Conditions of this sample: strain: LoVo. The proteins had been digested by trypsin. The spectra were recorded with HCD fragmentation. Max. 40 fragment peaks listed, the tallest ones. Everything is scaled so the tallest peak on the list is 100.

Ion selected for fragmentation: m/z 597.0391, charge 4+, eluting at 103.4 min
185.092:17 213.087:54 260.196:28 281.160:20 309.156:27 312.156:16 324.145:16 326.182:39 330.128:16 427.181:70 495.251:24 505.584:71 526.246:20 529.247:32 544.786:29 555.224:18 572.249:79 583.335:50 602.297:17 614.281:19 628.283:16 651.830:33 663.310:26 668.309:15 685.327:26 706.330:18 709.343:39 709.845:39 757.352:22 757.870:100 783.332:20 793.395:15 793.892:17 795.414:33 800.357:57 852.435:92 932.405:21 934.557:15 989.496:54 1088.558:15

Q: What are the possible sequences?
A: [Carbamyl]-GPKMDIDAPDVDVHGPDWHLK
Assignment confidence: confident

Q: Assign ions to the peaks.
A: {"y2": 260.196, "y4": 583.335, "y6": 795.414, "y7": 852.435, "y8": 989.496, "y8(2+)": 495.251, "y9": 1088.558, "y9(2+)": 544.786, "y10(2+)": 602.297, "y11(2+)": 651.830, "y12(2+)": 709.343, "y13(2+)": 757.870, "y13(3+)": 505.584, "y14(2+)": 793.395, "b3": 326.182, "b5": 572.249, "b6": 685.327, "b7": 800.357, "b3-NH3": 309.156, "b5-NH3": 555.224, "b6-NH3": 668.309, "b7-NH3": 783.332, "int(PD-CO)": 185.092, "int(PD)": 213.087, "int(PDV)": 312.156, "int(WH)": 324.145, "int(DVD)": 330.128, "int(PDVD)": 427.181, "int(PDVDV)": 526.246, "int(PDVDVH)": 663.310, "y12(2+) 13C": 709.845, "y14(2+) 13C": 793.892}